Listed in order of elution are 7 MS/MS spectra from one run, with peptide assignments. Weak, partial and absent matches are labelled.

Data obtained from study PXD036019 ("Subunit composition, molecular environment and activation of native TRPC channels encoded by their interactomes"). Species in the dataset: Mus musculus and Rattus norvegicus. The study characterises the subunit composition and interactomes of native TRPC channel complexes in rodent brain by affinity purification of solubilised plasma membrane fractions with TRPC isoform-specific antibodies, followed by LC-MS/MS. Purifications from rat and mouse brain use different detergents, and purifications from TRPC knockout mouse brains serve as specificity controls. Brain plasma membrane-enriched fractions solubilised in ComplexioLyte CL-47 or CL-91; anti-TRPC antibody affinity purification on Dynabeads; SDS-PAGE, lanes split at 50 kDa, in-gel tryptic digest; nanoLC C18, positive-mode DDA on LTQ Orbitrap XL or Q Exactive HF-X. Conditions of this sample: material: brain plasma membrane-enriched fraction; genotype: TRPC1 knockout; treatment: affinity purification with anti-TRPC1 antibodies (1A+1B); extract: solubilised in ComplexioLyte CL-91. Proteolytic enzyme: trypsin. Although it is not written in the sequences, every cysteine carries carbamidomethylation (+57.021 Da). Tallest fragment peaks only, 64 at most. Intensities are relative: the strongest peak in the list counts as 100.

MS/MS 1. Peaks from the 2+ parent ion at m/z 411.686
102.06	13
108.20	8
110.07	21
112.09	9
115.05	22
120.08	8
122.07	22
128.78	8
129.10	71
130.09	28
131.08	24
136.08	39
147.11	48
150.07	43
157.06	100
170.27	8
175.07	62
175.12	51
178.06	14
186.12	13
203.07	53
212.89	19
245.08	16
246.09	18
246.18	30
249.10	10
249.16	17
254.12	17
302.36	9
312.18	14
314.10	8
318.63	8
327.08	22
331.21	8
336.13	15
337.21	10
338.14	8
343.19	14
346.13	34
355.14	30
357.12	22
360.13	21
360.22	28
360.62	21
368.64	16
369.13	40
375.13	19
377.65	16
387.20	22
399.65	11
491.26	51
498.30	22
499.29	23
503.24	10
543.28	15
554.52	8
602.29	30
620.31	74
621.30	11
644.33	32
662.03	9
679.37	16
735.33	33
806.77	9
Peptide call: SDEMNVK (prob. 0.98)
Modifications: none | Theoretical neutral mass: 821.3589 Da | Neutral mass: 821.357 Da
Ion assignments: 102.06 (imm. E), 129.10 (y1-H2O), 130.09 (y1-NH3), 147.11 (y1), 175.07 (a2), 203.07 (b2), 246.18 (y2), 314.10 (b3-H2O), 343.19 (y3-NH3), 357.12 (internal EMN-H2O), 360.22 (y3), 375.13 (internal EMN), 491.26 (y4), 602.29 (y5-H2O), 620.31 (y5), 735.33 (y6)

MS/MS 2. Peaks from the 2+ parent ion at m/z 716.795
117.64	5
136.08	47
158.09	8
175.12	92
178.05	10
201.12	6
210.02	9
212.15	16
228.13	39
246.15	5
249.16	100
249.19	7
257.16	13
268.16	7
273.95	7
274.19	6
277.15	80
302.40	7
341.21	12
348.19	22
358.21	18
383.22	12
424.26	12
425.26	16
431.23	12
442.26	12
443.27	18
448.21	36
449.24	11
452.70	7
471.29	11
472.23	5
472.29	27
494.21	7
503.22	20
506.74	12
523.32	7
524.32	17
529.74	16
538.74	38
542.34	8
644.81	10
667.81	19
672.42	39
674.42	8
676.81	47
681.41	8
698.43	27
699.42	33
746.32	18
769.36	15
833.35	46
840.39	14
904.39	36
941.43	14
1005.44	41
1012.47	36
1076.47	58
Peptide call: unidentified
Neutral mass: 1431.575 Da

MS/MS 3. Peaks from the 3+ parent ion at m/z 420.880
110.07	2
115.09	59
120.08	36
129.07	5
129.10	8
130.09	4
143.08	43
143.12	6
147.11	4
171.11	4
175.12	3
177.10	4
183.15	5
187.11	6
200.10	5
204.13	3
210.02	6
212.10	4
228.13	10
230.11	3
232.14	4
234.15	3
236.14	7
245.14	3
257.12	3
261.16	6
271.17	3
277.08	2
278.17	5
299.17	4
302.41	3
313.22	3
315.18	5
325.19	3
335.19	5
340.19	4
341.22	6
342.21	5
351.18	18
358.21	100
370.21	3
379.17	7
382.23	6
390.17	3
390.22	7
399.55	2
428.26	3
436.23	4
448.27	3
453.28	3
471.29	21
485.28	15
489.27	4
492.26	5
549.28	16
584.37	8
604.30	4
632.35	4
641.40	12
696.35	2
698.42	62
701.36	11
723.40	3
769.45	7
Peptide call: no confident match
Neutral mass: 1259.618 Da
Seems to contain ions of: AAGGLLPGGK (2+, m/z 420.75): 143.08 (b2), 147.11 (y1), 200.10 (b3), 204.13 (y2), 257.12 (b4), 261.16 (y3), 358.21 (y4), 370.21 (b5), 471.29 (y5), 584.37 (y6), 641.40 (y7), 698.42 (y8), 769.45 (y9)

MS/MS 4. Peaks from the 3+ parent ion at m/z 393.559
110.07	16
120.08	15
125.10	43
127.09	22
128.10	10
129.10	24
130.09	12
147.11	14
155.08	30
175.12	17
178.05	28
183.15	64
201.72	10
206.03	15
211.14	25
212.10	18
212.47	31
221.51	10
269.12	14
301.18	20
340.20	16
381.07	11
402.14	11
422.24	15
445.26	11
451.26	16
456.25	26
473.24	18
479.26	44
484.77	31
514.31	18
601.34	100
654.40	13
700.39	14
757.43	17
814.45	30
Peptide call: no peptide assigned
Neutral mass: 1177.655 Da

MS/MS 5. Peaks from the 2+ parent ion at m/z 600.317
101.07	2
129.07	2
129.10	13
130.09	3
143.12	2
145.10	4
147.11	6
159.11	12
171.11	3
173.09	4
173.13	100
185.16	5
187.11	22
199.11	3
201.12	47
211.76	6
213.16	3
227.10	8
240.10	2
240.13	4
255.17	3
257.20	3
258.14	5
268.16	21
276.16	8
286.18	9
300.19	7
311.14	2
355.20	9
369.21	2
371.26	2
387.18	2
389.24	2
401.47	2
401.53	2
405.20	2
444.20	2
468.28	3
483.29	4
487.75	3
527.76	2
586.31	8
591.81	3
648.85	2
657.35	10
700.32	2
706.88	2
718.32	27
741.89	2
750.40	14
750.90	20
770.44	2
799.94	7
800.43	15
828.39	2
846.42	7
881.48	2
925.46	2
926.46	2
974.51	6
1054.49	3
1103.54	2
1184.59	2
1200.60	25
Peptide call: no confident match
Neutral mass: 1198.619 Da
Seems to contain ions of: SLVSVLPEKKPSEEEK (3+, m/z 600.33): 147.11 (y1), 201.12 (b2), 276.16 (y2), 300.19 (b3), 405.20 (y3), 718.32 (y6), 846.42 (y7), 974.51 (y8), 1200.60 (y10)

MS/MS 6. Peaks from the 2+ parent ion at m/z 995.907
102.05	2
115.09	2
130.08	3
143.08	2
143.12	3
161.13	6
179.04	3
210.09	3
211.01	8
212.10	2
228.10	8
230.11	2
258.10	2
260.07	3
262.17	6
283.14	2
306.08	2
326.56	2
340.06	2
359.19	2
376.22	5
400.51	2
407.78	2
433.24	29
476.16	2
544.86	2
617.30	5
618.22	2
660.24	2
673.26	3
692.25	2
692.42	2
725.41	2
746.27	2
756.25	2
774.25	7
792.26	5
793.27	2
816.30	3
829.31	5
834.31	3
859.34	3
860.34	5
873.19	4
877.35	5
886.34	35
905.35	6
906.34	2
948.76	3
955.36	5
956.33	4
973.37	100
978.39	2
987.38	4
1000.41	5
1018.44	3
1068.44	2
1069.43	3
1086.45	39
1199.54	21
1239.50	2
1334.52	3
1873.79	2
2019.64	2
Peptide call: unidentified
Neutral mass: 1989.799 Da

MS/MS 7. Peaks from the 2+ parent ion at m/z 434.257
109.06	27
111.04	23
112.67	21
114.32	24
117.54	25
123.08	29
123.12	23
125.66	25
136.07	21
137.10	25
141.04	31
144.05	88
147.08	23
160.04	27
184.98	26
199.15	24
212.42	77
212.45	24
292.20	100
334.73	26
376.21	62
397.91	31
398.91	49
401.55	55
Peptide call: no confident match
Neutral mass: 866.499 Da